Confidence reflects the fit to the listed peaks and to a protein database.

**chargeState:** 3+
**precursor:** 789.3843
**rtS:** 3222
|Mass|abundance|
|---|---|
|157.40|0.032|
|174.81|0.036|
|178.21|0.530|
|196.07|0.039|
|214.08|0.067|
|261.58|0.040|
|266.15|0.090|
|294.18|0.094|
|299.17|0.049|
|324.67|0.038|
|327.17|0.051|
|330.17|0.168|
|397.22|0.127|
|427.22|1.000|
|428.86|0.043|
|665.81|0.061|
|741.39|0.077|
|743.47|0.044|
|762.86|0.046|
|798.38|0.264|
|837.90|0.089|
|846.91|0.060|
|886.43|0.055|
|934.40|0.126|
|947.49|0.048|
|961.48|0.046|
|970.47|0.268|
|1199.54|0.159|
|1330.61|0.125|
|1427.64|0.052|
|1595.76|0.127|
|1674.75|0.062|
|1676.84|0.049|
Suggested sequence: GSSLPGK(gg)PTSPHNGQDPPAPPVD
Probability correct: 0.90
Elemental formula: C101H156N30O36 | Mass error: +0.5 ppm | Explained intensity: 51% | Backbone bonds with an ion: 6 of 22 | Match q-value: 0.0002 | Protein match: Small integral membrane protein 14 (SMIM14, Q96QK8) | Protein's organism: Homo sapiens
Fragment assignments: 330.17 y(3), 427.22 y(4), 1427.64 y(14), 741.39 b(7), 837.90 b(16) 2+, 886.43 b(17) 2+, 970.47 b(19) 2+, 214.08 b(3)-H2O, 327.17 b(4)-H2O, 266.15 PPA internal, 294.18 PPV internal, 397.22 PGK(gg) internal

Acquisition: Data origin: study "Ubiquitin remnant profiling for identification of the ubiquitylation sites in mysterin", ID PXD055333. Derived from Homo sapiens. The sample: strain: HEK293T; material: cells; genotype: mysterin RING finger and ATPase mutant (H4014N/K2426A/K2775A) overexpression; extract: K-ε-GG ubiquitin remnant peptide enrichment. The peptides result from digestion with trypsin. The instrument in this experiment was Orbitrap Fusion Lumos; ions were fragmented by HCD.